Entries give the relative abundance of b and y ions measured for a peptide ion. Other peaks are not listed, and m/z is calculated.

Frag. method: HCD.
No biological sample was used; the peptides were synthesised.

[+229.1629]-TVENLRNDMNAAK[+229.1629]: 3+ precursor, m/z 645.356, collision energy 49
331.218	100	b1
376.276	63	y1
430.286	73	b2
447.313	29	y2
518.350	16	y3
559.329	92	b3
586.317	11	b8(2+)
632.393	9	y4
673.372	86	b4
708.859	3	b10(2+)
763.433	4	y5
786.456	16	b5
1171.627	4	b8

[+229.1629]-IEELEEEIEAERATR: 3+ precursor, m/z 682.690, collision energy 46
175.119	53	y1
252.156	13	y4(2+)
276.167	8	y2
316.677	1	y5(2+)
343.254	33	b1
347.204	25	y3
352.196	20	y6(2+)
416.717	3	y7(2+)
472.297	47	b2
503.305	5	y4
537.781	5	y9(2+)
601.339	100	b3
632.347	2	y5
666.823	1	y11(2+)
703.385	5	y6
714.424	44	b4
723.365	3	y12(2+)
787.886	2	y13(2+)
832.427	4	y7
843.466	43	b5
850.433	1	b12(2+)
852.408	3	y14(2+)
945.511	7	y8
972.509	26	b6
1074.554	3	y9
1101.551	13	b7
1332.639	1	y11

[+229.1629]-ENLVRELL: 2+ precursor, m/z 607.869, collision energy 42
132.102	13	y1
245.186	9	y2
359.213	24	b1
421.258	37	b5(2+)
473.256	63	b2
485.780	24	b6(2+)
530.330	9	y4
542.322	8	b7(2+)
586.340	100	b3
629.398	8	y5
685.408	36	b4
742.482	7	y6
856.525	22	y7

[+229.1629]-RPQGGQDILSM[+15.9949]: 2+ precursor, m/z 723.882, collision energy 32
166.053	13	y1
253.085	20	y2
366.169	3	y3
386.271	7	b1
427.246	2	b6(2+)
484.759	100	b7(2+)
541.301	32	b8(2+)
597.843	32	b9(2+)
611.383	1	b3
641.359	16	b10(2+)
853.484	2	b6
968.511	36	b7
1081.595	14	b8
1194.679	10	b9
1281.711	3	b10

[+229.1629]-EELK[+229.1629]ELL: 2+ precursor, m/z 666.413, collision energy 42
132.102	4	y1
245.186	3	y2
359.213	58	b1
479.802	34	b4(2+)
487.310	6	y6(2+)
488.255	97	b2
544.324	100	b5(2+)
600.866	22	b6(2+)
601.339	54	b3
731.486	25	y4
844.570	21	y5
973.613	15	y6

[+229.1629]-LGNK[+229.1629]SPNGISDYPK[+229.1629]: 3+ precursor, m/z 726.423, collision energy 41
237.168	2	y2(2+)
343.254	17	b1
376.276	44	y1
400.276	8	b2
436.292	10	b4(2+)
473.328	100	y2
479.808	20	b5(2+)
514.319	14	b3
585.356	23	b7(2+)
613.867	28	b8(2+)
636.392	45	y3
670.409	6	b9(2+)
713.925	3	b10(2+)
751.419	6	y4
771.438	32	b11(2+)
832.475	1	y11(2+)
838.451	17	y5
852.970	1	b12(2+)
871.577	6	b4
918.007	3	y13(2+)
951.535	3	y6
958.609	6	b5
1008.556	5	y7
1122.599	1	y8
1169.704	3	b7
1219.652	6	y9
1226.726	2	b8
1306.684	2	y10
1339.810	1	b9
1541.869	4	b11

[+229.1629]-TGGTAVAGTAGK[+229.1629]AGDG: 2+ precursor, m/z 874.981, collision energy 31
331.218	11	b1
388.239	4	b2
445.261	4	b3
546.308	8	b4
617.346	18	b5
676.383	2	y5
715.922	28	b12(2+)
716.414	34	b6
733.404	9	y6
751.441	20	b13(2+)
779.951	7	b14(2+)
787.451	13	b7
804.441	7	y7
837.465	100	b15(2+)
844.473	7	b8
905.489	4	y8
945.520	5	b9
962.510	18	y9
1016.557	5	b10
1033.548	21	y10
1132.616	7	y11
1203.653	6	y12
1304.701	2	y13
1361.722	2	y14
1418.744	5	y15

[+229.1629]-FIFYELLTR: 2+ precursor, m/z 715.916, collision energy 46
175.119	84	y1
276.167	17	y2
377.239	100	b1
389.251	11	y3
490.323	74	b2
502.335	32	y4
631.377	6	y5
637.391	89	b3
794.441	8	y6
800.454	40	b4
929.497	43	b5
941.509	10	y7
1042.581	3	b6
1054.593	7	y8

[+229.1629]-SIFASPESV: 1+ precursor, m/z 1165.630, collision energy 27
317.202	6	b1
430.286	20	b2
431.214	8	y4
518.246	4	y5
577.355	26	b3
648.392	47	b4
735.424	100	b5
736.351	2	y7
849.435	2	y8
961.519	15	b7
1048.551	14	b8

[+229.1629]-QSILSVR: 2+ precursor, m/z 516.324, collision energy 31
175.119	100	y1
274.187	6	y2
358.229	30	b1
361.219	6	y3
445.261	19	b2
474.303	8	y4
558.345	44	b3
587.388	9	y5
671.429	55	b4
674.420	46	y6
758.461	81	b5
857.529	24	b6

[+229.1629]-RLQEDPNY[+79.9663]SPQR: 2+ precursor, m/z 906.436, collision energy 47
175.119	86	y1
386.271	44	b1
400.230	44	y3
484.772	10	b6(2+)
487.262	12	y4
541.793	11	b7(2+)
627.414	12	b3
756.457	27	b4
871.484	100	b5
941.388	58	y7
1082.579	10	b7

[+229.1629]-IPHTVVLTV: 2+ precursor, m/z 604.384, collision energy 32
219.134	12	y2
332.218	2	y3
339.710	54	b4(2+)
343.254	7	b1
389.245	75	b5(2+)
438.779	100	b6(2+)
440.307	1	b2
495.321	18	b7(2+)
545.845	5	b8(2+)
577.366	6	b3
678.414	5	b4
777.482	8	b5
876.550	8	b6
989.635	3	b7